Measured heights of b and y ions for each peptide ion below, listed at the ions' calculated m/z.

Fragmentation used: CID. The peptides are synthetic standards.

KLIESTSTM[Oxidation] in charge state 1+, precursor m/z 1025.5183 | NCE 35
354.133: 15 "y3"
355.270: 31 "b3"
455.181: 37 "y4"
484.313: 185 "b4"
542.213: 57 "y5"
571.345: 150 "b5"
671.255: 63 "y6"
672.393: 402 "b6"
759.425: 546 "b7"
784.339: 126 "y7"
860.472: 999 "b8"
897.423: 91 "y8"

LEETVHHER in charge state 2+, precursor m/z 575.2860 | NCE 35
175.119: 220 "y1"
243.134: 155 "b2"
289.643: 131 "y4²⁺"
304.162: 521 "y2"
372.177: 140 "b3"
389.701: 146 "y6²⁺"
441.220: 941 "y3"
454.223: 999 "y7²⁺"
473.224: 78 "b4"
518.744: 209 "y8²⁺"
677.348: 166 "y5"
709.352: 293 "b6"
778.395: 605 "y6"
846.410: 274 "b7"
907.438: 410 "y7"
975.453: 331 "b8"
1036.481: 42 "y8"

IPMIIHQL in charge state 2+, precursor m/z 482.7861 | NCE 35
211.144: 36 "b2"
260.160: 22 "y2"
312.197: 3 "y5²⁺"
342.185: 35 "b3"
353.209: 3 "b6²⁺"
377.718: 33 "y6²⁺"
397.219: 40 "y3"
417.239: 104 "b7²⁺"
426.244: 999 "y7²⁺"
455.269: 48 "b4"
510.303: 75 "y4"
568.353: 15 "b5"
623.388: 82 "y5"
705.412: 54 "b6"
754.428: 136 "y6"
833.470: 8 "b7"
851.481: 73 "y7"

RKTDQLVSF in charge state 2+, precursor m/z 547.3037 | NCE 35
166.086: 123 "y1"
251.143: 44 "b4²⁺"
253.118: 598 "y2"
285.203: 51 "b2"
315.172: 13 "b5²⁺"
352.187: 57 "y3"
371.714: 110 "b6²⁺"
386.251: 50 "b3"
421.248: 912 "b7²⁺"
464.764: 590 "b8²⁺"
465.271: 590 "y4"
469.253: 20 "y8²⁺"
501.278: 508 "b4"
593.329: 146 "y5"
629.337: 141 "b5"
708.356: 15 "y6"
742.421: 336 "b6"
809.404: 3 "y7"
841.489: 999 "b7"
928.521: 56 "b8"
937.499: 2 "y8"

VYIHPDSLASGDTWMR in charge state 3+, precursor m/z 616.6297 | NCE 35
175.119: 21 "y1"
257.145: 3 "b4²⁺"
263.139: 116 "b2"
297.147: 50 "y4²⁺"
306.159: 190 "y2"
354.660: 37 "y5²⁺"
363.184: 16 "b6²⁺"
376.223: 45 "b3"
383.171: 34 "y6²⁺"
406.701: 34 "b7²⁺"
462.206: 396 "y8²⁺"
463.243: 234 "b8²⁺"
492.239: 485 "y3"
498.761: 557 "b9²⁺"
513.282: 170 "b4"
518.748: 19 "y9²⁺"
542.277: 513 "b10²⁺"
562.264: 286 "y10²⁺"
570.788: 174 "b11²⁺"
593.286: 390 "y4"
610.335: 1 "b5"
619.777: 19 "y11²⁺"
628.301: 162 "b12²⁺"
668.304: 111 "y12²⁺"
708.313: 555 "y5"
725.362: 52 "b6"
736.833: 32 "y13²⁺"
765.335: 999 "y6"
771.865: 99 "b14²⁺"
812.394: 114 "b7"
852.367: 923 "y7"
874.907: 28 "y15²⁺"
923.404: 180 "y8"
925.478: 510 "b8"
996.515: 586 "b9"
1036.488: 1 "y9"
1083.547: 74 "b10"
1123.520: 2 "y10"
1140.568: 16 "b11"
1238.547: 4 "y11"
1255.595: 13 "b12"
1335.600: 3 "y12"
1356.643: 5 "b13"
1542.722: 1 "b14"